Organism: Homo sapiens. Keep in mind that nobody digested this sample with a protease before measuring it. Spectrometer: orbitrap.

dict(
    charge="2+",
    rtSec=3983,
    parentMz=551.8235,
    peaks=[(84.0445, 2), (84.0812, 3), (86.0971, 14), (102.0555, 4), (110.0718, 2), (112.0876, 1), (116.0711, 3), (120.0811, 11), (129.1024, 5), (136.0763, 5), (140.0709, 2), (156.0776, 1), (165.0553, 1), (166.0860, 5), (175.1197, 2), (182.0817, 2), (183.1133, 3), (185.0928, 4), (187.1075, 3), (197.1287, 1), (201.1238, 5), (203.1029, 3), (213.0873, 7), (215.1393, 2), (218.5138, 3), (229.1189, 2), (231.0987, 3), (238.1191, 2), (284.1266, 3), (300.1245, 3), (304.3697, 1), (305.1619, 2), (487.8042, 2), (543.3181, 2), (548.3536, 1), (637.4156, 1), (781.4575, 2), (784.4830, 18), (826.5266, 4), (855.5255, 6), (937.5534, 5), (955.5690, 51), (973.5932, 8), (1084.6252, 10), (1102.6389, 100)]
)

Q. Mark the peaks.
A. 1102.6389 parent, 955.5690 y8-H2O, 784.4830 y6-NH3, 86.0971 Imm-L/I, 120.0811 Imm-F, 973.5932 y8, 213.0873 b2-H2O, 855.5255 y7-NH3, 937.5534 b8, 166.0860 y1, 102.0555 a1, 203.1029 a2, 284.1266 b3-H2O, 231.0987 b2, 305.1619 y2-NH3, 84.0445 Imm-E-H2O, 781.4575 b7, 548.3536 y4, 112.0876 Imm-R-NH3

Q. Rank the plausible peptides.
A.
- ETAPRLLRF (prob. 99%)

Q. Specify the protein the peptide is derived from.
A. MAP/microtubule affinity-regulating kinase 4 (MARK4, Q96L34), residues 650 to 658.

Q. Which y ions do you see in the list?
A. y1, y4 and y8.

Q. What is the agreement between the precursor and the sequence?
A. We calculate m/z 551.8220, so the error is +2.7 ppm.

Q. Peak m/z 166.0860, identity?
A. m/z 166.0860 is y1: the last residue (F), charge 1+.